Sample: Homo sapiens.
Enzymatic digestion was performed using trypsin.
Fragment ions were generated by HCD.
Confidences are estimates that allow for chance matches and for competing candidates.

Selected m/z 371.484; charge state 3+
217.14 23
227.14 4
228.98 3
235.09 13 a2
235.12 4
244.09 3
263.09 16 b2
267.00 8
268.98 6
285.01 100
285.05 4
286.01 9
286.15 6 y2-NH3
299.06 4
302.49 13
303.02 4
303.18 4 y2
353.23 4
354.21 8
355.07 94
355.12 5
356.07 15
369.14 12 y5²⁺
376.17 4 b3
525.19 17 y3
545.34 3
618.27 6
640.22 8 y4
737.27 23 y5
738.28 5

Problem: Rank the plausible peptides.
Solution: MMIPDC(cys)QR [0.90]

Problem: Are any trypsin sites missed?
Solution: Zero missed sites.

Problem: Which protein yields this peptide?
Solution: Tubulin-specific chaperone A (TBCA, O75347), residues 62 to 69.